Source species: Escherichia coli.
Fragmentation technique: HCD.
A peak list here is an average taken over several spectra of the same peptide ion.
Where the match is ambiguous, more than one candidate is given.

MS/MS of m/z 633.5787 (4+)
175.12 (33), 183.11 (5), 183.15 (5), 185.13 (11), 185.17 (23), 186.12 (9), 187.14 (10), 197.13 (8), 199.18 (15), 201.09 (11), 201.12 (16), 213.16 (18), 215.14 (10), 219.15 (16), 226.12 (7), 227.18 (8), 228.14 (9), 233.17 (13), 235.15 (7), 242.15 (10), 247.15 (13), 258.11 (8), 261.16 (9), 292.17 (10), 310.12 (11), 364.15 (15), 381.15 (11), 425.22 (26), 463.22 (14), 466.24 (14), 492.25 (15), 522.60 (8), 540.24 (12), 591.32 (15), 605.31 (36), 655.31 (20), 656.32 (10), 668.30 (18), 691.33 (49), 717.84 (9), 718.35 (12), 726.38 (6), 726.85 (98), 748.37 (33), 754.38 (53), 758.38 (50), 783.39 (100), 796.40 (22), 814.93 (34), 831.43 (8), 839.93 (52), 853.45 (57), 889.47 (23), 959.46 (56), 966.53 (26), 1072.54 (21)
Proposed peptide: YKAEYVVILAGDHIYKQDYSR, confident, 99%
Molecular formula: C117H175N29O34
Calculated mass: 2530.2856 Da
Matched intensity: 75%
Backbone bonds with an ion: 16 of 20
Organism: Escherichia coli
Residues the ladder does not order: Y1-K2, A3-E4, G11-D12, Y19-S20
Explained peaks: y1 175.12, internal LA 185.13, internal VI-CO 185.17, internal IL-CO 199.18, internal AE 201.09, internal VI 213.16, internal IL 227.18, internal LAG 242.15, b2 292.17, internal GDH 310.12, internal AEY 364.15, internal AGDH 381.15, y3 425.22, internal AEYV 463.22, b4 492.25, y13^3 522.60, y4 540.24, y9^2 605.31, b5 655.31, y5 668.30, y11^2 691.33, y12-H2O^2 717.84, y12-H2O^2+i 718.35, a6 726.38, y12^2 726.85, b6 754.38, y13^2 783.39, y6 796.40, y14^2 839.93, b7 853.45, y15^2 889.47, y7 959.46, b8 966.53, y8 1072.54